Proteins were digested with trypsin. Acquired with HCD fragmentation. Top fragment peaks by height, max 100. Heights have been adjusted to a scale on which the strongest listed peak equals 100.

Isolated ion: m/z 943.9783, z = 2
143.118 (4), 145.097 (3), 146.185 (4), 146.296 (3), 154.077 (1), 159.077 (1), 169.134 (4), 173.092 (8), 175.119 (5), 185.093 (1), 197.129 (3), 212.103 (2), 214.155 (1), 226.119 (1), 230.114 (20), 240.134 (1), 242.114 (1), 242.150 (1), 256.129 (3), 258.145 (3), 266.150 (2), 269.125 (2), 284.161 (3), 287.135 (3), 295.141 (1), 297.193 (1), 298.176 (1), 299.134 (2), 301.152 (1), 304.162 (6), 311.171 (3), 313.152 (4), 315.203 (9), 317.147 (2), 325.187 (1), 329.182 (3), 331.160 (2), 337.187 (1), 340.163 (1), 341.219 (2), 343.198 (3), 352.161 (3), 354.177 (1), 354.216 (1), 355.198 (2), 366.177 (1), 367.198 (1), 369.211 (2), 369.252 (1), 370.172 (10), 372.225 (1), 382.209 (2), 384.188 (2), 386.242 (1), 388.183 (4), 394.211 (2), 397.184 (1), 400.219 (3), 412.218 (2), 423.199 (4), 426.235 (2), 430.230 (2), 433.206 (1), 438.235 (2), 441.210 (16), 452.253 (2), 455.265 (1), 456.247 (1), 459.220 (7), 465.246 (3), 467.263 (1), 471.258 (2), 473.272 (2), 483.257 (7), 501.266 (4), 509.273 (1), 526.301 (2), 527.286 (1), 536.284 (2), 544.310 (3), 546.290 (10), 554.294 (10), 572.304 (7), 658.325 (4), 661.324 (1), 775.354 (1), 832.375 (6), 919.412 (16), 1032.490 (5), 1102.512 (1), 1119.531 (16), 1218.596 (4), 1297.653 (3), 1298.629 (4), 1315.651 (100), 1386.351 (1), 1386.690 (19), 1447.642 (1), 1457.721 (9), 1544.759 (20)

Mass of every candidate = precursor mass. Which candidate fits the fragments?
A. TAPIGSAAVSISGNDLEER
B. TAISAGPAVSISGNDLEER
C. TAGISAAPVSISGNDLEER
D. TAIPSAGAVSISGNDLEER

TAGISAAPVSISGNDLEER, listed as C.

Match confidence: almost certain
Annotated peaks:
a2 145.097
int(SA) 159.077
int(PV-CO) 169.134
b2 173.092
y1 175.119
int(PV) 197.129
b3-H2O 212.103
b3 230.114
int(AAP) 240.134
int(AGI) 242.150
int(GIS) 258.145
int(PVS-H2O) 266.150
int(PVS) 284.161
y2-NH3 287.135
y2 304.162
a4 315.203
b4-H2O 325.187
int(AGIS) 329.182
b4 343.198
int(APVS) 355.198
b5-H2O 412.218
b5 430.230
y3 433.206
a6 473.272
b6-H2O 483.257
b6 501.266
a7 544.310
y4 546.290
b7-H2O 554.294
b7 572.304
y12^2 658.325
y6 775.354
y7 832.375
y8 919.412
y9 1032.490
y10-NH3 1102.512
y10 1119.531
y11 1218.596
y12-NH3 1298.629
y12 1315.651
y13 1386.690
y14 1457.721
y15 1544.759